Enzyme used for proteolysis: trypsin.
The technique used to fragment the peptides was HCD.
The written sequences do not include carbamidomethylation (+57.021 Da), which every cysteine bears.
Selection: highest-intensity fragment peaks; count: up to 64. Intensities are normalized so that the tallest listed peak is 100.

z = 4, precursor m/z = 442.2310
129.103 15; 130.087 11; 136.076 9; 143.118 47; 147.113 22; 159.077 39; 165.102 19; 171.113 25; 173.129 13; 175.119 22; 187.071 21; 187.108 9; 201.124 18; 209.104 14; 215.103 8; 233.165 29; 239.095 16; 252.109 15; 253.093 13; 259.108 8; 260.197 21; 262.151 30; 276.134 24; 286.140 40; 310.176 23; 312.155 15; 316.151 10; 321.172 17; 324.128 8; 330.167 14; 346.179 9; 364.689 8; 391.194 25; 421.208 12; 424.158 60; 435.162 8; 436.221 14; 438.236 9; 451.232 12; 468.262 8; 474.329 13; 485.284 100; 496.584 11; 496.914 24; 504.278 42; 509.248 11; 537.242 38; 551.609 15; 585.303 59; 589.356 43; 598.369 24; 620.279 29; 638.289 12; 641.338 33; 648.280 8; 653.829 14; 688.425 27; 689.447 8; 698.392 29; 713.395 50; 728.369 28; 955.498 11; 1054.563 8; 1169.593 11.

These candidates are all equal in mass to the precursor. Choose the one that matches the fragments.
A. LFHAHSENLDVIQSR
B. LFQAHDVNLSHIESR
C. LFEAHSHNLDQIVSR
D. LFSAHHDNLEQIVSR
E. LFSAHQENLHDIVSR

Option: B; peptide: LFQAHDVNLSHIESR. Ion matches (b and y): 3 for A, 15 for B, 3 for C, 3 for D and 3 for E.

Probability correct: 0.99
Marked peaks:
* 175.119 = y1 +R
* 262.151 = y2 +S
* 391.194 = y3 +E
* 504.278 = y4 +I
* 641.338 = y5 +H
* 321.172 = y5++
* 728.369 = y6 +S
* 364.689 = y6++
* 955.498 = y8 +NL
* 1054.563 = y9 +V
* 1169.593 = y10 +D
* 585.303 = y10++
* 653.829 = y11++ +H
* 436.221 = y11+++
* 551.609 = y14+++ +FQA
* 233.165 = a2
* 312.155 = internal IES-H2O
* 324.128 = internal AHD
* 330.167 = internal IES